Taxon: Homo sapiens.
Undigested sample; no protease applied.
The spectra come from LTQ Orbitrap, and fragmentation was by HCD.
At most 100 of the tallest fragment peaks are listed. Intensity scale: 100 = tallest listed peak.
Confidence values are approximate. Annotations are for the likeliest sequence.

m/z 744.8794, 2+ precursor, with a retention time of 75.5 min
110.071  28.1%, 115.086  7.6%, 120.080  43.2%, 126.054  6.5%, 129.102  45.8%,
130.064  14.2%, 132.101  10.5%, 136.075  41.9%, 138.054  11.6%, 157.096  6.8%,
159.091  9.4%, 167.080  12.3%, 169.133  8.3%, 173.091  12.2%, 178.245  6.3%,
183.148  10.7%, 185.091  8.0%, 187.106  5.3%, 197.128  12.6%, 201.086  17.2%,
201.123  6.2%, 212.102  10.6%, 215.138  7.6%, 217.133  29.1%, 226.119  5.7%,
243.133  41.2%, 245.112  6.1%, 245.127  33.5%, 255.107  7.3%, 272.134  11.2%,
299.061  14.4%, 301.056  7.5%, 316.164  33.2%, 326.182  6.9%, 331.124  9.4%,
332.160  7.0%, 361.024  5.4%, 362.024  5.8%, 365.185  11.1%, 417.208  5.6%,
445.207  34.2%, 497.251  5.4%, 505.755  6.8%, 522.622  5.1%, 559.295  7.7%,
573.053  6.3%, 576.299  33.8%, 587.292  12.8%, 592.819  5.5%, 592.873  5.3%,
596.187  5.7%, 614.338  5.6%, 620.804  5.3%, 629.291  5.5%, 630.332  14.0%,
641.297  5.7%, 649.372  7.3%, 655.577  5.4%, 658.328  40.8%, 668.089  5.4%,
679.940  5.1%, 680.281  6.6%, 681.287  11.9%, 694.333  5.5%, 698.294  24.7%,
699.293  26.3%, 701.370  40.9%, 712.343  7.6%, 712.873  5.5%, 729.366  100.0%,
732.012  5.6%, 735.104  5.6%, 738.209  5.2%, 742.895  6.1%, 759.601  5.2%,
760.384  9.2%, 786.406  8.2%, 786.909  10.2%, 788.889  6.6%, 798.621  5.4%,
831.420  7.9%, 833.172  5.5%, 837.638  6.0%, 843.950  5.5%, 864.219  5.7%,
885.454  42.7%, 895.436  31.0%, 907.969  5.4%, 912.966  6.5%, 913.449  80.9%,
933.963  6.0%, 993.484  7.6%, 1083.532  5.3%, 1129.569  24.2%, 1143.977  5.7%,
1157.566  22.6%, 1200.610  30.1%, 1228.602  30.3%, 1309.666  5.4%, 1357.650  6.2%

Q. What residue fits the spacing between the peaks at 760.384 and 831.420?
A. They sit 71.036 apart, and that matches alanine (A) (residue mass 71.037).

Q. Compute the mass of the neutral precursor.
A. 1487.744 Da. Working: subtract the proton mass 1.00728 from the m/z, then multiply by 2.

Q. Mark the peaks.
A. 729.366 [b7]; 913.449 [b9]; 120.080 [Imm-F]; 885.454 [a9]; 243.133 [y2-H2O]; 701.370 [a7]; 658.328 [b6]; 445.207 [internal-PFAE]; 576.299 [y5]; 316.164 [internal-APF]; 895.436 [b9-H2O]; 1228.602 [b12]; 1200.610 [a12]; 1129.569 [a11]; 1157.566 [b11]; 630.332 [a6]; 587.292 [b5]; 272.134 [b2]; 365.185 [b7^2]; 132.101 [y1]; 760.384 [y7]; 831.420 [y8]; 559.295 [a5]; 712.343 [b7-NH3]; 255.107 [b2-NH3]; 332.160 [internal-SPF]; 505.755 [b10^2]; 1357.650 [b13]; 641.297 [b6-NH3]; 629.291 [internal-PSPFAE]

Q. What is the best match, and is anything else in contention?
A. DRAPFAAPSPFAEL
Reliability: near certain, 99%
Alternative assignments: none close

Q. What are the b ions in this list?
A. b2, b5, b6, b7, b9, b10, b11, b12 and b13.

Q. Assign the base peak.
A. m/z 729.366 is assigned as b7, that is, the first 7 residues (DRAPFAA), charge 1+.